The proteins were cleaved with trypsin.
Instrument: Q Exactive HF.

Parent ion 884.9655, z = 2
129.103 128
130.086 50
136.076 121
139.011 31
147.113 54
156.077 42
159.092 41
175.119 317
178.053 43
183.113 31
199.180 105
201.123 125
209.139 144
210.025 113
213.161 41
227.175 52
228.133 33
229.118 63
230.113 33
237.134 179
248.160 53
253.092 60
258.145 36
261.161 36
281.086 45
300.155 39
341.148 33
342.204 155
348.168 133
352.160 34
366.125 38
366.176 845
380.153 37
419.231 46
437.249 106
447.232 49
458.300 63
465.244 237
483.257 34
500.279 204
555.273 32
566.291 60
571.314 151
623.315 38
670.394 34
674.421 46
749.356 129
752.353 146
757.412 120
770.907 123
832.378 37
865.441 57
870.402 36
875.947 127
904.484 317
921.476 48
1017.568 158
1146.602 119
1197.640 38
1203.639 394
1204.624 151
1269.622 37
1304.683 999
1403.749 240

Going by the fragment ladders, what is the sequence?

Given a precursor m/z of 884.9655 and a charge of 2+, the neutral mass equals 1767.916 Da.

y series (read from the C-terminus; start 19.018, water plus a proton):
y1 175.119: +156.101 = R
y(n) 500.279: +325.160 = a gap that this step does not resolve
y(n) 571.314: +71.035 = A
y(n) 670.394: +99.080 = V
y(n) 757.412: +87.018 = S
y(n) 904.484: +147.072 = F
y(n) 1017.568: +113.084 = L/I
y(n) 1146.602: +129.034 = E
y(n) 1203.639: +57.037 = G
y(n) 1304.683: +101.044 = T
y(n) 1403.749: +99.066 = V
Gap between the last y ion and the whole peptide (MH+): 365.17 = a gap that this step does not resolve

With a proton (1.007) as the starting point, the b ladder from the N-terminus reads:
b2 229.118: +228.111 = perhaps D + L/I, or E + V, or M + P (order unknown)
b3 366.176: +137.058 = H
b4 465.244: +99.068 = V
b5 566.291: +101.047 = T
b6 623.315: +57.024 = G
b7 752.353: +129.038 = E
b8 865.441: +113.088 = L/I

These singly charged ions give only part of the sequence: {228.111}HVTGELFSVA{325.160}R. Any L could be I.

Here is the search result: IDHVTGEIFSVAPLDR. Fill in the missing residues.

The gap of 228.111 is ID, calculated 228.111.
The gap of 325.160 is PLD, calculated 325.164.
Whole peptide: calculated 1767.916 Da, measured 1767.916.

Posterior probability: 0.99
Annotated peaks: 175.119 [y1] | 201.123 [a2] | 209.139 [int. HV-CO] | 229.118 [b2] | 237.134 [int. HV] | 253.092 [int. DH] | 258.145 [int. VTG] | 261.161 [int. IF] | 300.155 [int. GEI] | 348.168 [b3-H2O] | 352.160 [int. DHV] | 366.176 [b3] | 437.249 [a4] | 447.232 [b4-H2O] | 465.244 [b4] | 483.257 [y4-NH3] | 500.279 [y4] | 566.291 [b5] | 571.314 [y5] | 623.315 [b6] | 670.394 [y6] | 752.353 [b7] | 757.412 [y7] | 770.907 [y14²⁺] | 865.441 [b8] | 875.947 [precursor-H2O²⁺] | 904.484 [y8] | 1017.568 [y9] | 1146.602 [y10] | 1203.639 [y11] | 1269.622 [b12] | 1304.683 [y12] | 1403.749 [y13]